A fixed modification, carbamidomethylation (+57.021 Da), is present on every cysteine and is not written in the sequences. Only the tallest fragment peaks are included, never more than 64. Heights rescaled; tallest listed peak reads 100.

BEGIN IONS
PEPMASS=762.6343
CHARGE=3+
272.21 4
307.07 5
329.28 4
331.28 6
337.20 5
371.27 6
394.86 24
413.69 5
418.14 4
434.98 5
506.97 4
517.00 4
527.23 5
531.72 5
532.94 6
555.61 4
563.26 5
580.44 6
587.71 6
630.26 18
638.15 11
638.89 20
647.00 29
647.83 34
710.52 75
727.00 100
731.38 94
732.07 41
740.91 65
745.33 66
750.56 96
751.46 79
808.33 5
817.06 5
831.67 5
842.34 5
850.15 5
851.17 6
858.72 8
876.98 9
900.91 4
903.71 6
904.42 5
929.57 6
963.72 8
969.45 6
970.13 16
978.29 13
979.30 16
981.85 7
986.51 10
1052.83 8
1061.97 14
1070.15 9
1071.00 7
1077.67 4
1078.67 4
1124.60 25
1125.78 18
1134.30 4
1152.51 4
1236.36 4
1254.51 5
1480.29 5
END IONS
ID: ECCHGDLLECADDRADLAK with a calcium ion in place of two protons (+37.947 Da); the site is not settled
Chance of being right: 0.90
Precursor neutral mass: 2284.881 Da
Assignments: 272.21 b2-H2O+, 331.28 y3+, 337.20 y6++, 394.86 y7++, 647.83 b10-H2O++, 740.91 b12-H2O++, 745.33 y13++, 969.45 b16-H2O++, 970.13 b16-NH3++, 978.29 b16++, 1070.15 y18-H2O++ or b18++, 1152.51 b9+

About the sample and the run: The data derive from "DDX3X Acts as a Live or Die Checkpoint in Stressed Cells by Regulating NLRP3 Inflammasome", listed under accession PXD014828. The sample was obtained from Mus musculus. Sample conditions: material: bone marrow-derived macrophages; extract: antibody immunoprecipitate, in-gel trypsin/LysC digest. The enzyme used for digestion was trypsin. The instrument used was Q Exactive. Expect fragment mass errors of up to 0.5 m/z.